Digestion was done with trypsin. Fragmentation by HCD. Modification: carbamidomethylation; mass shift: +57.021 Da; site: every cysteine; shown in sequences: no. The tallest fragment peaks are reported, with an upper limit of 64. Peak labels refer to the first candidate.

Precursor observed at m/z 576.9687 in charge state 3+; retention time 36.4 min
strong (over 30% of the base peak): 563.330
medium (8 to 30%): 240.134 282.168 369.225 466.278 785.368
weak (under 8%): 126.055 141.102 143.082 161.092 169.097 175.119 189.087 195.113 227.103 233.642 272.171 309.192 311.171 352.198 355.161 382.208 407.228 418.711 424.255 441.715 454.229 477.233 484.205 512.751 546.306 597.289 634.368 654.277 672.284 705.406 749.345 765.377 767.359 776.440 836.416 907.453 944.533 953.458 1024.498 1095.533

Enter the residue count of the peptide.
It contains 17 residues.

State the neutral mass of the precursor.
Neutral mass: 1727.884 Da; formula: (m/z − 1.00728) × 3.

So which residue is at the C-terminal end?
Arginine, R.

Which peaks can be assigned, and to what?
175.119: y1
272.171: y2
369.225: y3
466.278: y4
233.642: y4++
563.330: y5
282.168: y5++
634.368: y6
705.406: y7
776.440: y8
944.533: y10
189.087: b2
672.284: b6
785.368: b7
953.458: b9
1024.498: b10
1095.533: b11
352.198: y3-NH3
546.306: y5-NH3
654.277: b6-H2O
767.359: b7-H2O
161.092: a2
141.102: int. PA-CO
143.082: int. AA
169.097: int. PA
195.113: int. PP
227.103: int. PE
240.134: int. PAA
311.171: int. PAAA
355.161: int. PEQ
382.208: int. PAAAA
484.205: int. PEQE
597.289: int. PEQEL

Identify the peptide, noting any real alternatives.
TSPEQELPAAAAPPPPR
Confidence: confident

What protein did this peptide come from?
Sodium- and chloride-dependent glycine transporter 2 (SLC6A5, Q9Y345), residues 34 to 50.